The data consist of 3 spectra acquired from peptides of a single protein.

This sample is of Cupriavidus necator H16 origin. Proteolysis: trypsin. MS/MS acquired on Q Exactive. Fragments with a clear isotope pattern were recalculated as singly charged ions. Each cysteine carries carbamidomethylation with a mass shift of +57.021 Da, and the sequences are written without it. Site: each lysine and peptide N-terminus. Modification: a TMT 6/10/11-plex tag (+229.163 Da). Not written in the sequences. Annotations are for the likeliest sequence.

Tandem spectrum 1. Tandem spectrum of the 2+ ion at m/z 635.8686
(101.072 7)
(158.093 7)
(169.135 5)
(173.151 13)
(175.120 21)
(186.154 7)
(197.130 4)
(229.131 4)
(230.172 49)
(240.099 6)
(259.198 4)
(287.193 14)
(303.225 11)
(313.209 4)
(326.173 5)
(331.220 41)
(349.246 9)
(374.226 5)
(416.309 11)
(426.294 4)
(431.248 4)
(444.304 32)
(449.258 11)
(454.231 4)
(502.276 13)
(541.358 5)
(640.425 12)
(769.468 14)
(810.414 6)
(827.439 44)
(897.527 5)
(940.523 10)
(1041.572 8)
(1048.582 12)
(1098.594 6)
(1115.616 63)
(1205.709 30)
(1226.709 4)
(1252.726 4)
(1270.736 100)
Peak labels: {"175.120": "y1 +R", "502.276": "y4 +QQA", "827.439": "y7 +PVE", "940.523": "y8 +I", "331.220": "b1 +T", "444.304": "b2 +I", "541.358": "b3 +P", "640.425": "b4 +V", "769.468": "b5 +E", "897.527": "b6 +Q", "158.093": "y1-NH3", "229.131": "y2-NH3", "810.414": "y7-NH3", "426.294": "b2-H2O", "303.225": "a1", "416.309": "a2", "1270.736": "prec", "326.173": "PVE internal", "454.231": "PVEQ internal", "101.072": "Imm-Q", "230.172": "whole tag"}
Peptide: TIPVEQQAR [99%]

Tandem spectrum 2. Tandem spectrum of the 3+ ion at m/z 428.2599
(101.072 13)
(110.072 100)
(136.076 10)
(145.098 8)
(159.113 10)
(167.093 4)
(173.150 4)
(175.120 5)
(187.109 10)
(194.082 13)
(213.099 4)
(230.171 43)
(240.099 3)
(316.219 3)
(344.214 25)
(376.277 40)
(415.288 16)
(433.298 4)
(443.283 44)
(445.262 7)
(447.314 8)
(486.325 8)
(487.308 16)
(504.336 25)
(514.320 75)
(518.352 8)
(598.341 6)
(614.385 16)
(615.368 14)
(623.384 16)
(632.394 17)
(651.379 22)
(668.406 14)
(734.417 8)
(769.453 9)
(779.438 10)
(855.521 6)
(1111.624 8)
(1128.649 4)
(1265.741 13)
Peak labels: {"376.277": "y1 +K", "504.336": "y2 +Q", "632.394": "y3 +Q", "769.453": "y4 +H", "344.214": "b1 +N", "443.283": "b2 +V", "514.320": "b3 +A", "651.379": "b4 +H", "779.438": "b5 +Q", "487.308": "y2-NH3", "614.385": "y3-H2O", "615.368": "y3-NH3", "316.219": "a1", "415.288": "a2", "486.325": "a3", "623.384": "a4", "101.072": "Imm-Q", "110.072": "Imm-H", "230.171": "whole tag"}
Peptide: NVAHQQK [99%]

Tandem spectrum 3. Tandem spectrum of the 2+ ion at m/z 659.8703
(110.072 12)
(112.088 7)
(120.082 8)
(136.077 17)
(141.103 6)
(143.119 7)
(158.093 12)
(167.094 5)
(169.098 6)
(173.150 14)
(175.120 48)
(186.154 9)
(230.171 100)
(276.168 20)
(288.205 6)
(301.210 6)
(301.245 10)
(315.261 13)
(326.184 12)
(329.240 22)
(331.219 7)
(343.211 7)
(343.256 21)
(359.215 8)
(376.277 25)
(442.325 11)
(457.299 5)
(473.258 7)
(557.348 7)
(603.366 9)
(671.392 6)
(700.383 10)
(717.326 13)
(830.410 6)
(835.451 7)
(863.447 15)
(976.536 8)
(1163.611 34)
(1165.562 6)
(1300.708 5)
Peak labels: {"175.120": "y1 +R", "343.211": "y3 +PA", "359.215": "b1 +Q(deam)", "473.258": "b2 +N", "700.383": "b5 +LGG", "863.447": "b6 +Y", "976.536": "b7 +L", "158.093": "y1-NH3", "326.184": "y3-NH3", "331.219": "a1", "835.451": "a6", "112.088": "Imm-R-NH3", "136.077": "Imm-Y", "230.171": "whole tag"}
Peptide: Q(deam)NLGGYLPAR [98%]

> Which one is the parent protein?
Pyruvate dehydrogenase E1 component (pdhA, Q59097).

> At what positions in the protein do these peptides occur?
TIPVEQQAR (70-78), NVAHQQK (410-416), QNLGGYLPAR (462-471).

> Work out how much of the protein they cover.
26/895 residues (3%).